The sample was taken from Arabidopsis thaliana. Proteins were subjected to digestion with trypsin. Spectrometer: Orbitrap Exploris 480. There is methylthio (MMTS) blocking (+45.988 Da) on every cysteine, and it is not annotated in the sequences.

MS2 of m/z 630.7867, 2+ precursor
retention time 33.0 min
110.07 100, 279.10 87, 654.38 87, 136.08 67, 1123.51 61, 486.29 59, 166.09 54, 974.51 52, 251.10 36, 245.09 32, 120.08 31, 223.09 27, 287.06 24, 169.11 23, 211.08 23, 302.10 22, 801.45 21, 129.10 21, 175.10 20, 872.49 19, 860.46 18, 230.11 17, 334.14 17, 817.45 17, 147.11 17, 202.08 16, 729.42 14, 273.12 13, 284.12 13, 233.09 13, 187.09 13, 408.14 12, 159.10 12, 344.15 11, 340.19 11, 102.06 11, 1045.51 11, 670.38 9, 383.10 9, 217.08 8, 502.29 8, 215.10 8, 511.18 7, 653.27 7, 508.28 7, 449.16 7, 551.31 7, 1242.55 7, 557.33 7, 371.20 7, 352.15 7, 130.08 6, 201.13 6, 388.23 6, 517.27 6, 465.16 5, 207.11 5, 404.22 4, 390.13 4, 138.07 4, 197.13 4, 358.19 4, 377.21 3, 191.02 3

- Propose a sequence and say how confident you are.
  HCNMVLENVR (99%)

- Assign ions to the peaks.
  388.23 y3, 517.27 y4, 729.42 y6, 860.46 y7, 974.51 y8, 1123.51 y9, 287.06 b2, 383.10 b3-H2O, 102.06 imm. E, 110.07 imm. H

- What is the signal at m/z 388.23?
  Identity of m/z 388.23: y3 - the last 3 residues (NVR), charge 1+.

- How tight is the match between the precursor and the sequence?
  m/z (calc) = 630.7859; error = +1.2 ppm.